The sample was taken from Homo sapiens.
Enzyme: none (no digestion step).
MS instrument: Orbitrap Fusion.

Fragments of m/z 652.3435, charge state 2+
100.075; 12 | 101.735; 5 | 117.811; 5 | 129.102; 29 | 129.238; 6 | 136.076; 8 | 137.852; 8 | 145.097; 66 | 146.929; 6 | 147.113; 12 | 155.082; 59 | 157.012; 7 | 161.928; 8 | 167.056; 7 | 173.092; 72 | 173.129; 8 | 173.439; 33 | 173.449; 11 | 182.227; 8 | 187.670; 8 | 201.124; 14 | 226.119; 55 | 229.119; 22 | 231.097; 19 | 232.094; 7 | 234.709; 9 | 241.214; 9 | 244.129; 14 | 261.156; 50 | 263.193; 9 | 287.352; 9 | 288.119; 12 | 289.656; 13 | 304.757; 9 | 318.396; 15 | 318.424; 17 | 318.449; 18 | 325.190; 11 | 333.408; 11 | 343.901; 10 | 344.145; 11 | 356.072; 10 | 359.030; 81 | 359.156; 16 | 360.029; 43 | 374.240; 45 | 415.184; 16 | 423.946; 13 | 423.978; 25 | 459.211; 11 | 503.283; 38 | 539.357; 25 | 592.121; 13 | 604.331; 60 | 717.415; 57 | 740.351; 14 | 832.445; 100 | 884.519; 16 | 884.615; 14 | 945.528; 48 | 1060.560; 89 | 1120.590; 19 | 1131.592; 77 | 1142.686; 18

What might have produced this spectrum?
ATADLDITEINK [99%]

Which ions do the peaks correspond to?
129.102 y1-H2O
145.097 a2
147.113 y1
155.082 b2-H2O
173.092 b2
201.124 internal DL-CO
226.119 b3-H2O
229.119 internal DL
231.097 internal TE
244.129 b3
261.156 y2
288.119 internal TAD
344.145 internal DLD
359.156 b4
374.240 y3
415.184 internal ADLD
459.211 internal DITE
503.283 y4
604.331 y5
717.415 y6
832.445 y7
945.528 y8
1060.560 y9
1131.592 y10

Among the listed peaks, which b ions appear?
b2, b3 and b4.

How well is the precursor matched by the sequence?
Since the calculated m/z is 652.3406, the error works out to +4.4 ppm.